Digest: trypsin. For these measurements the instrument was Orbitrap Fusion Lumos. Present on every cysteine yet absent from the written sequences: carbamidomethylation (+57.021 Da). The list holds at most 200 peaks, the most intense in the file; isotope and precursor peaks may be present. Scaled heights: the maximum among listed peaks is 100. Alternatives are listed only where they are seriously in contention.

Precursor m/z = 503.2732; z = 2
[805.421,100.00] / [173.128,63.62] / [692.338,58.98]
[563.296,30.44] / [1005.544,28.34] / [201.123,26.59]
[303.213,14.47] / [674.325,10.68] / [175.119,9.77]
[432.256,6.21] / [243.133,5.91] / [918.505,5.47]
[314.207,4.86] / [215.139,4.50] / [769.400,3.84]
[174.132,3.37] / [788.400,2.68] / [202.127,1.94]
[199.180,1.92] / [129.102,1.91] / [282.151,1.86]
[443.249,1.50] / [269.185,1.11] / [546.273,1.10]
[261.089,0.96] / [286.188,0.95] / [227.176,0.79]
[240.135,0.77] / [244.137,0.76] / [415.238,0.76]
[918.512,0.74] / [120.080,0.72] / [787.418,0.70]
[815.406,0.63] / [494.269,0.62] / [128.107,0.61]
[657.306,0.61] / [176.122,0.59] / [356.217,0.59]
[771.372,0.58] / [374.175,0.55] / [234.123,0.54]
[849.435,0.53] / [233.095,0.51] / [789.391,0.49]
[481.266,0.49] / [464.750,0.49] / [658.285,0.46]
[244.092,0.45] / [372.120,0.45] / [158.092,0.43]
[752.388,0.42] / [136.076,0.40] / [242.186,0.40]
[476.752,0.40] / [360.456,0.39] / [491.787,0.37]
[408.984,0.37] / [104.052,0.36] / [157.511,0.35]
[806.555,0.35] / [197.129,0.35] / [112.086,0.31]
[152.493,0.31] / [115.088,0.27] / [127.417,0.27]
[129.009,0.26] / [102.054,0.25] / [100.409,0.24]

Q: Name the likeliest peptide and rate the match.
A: SLLEMEKR, probability 0.99

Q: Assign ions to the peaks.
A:
102.054	Imm-E
104.052	Imm-M
112.086	Imm-R-NH3
158.092	y1-NH3
173.128	a2
174.132	a2 iso1
175.119	y1
176.122	y1 iso1
199.180	int(LL-CO)
201.123	b2
202.127	b2 iso1
215.139	int(LE-CO)
227.176	int(LL)
233.095	int(EM-CO)
243.133	int(LE)
244.137	int(LE) iso1
261.089	int(EM)
282.151	y4++
286.188	y2-NH3
303.213	y2
314.207	b3
356.217	int(LLE)
374.175	int(LEM)
432.256	y3
443.249	b4
494.269	prec-H2O++
546.273	y4-NH3
563.296	y4
674.325	y5-H2O
692.338	y5
787.418	y6-H2O
788.400	y6-NH3
805.421	y6
918.505	y7
1005.544	prec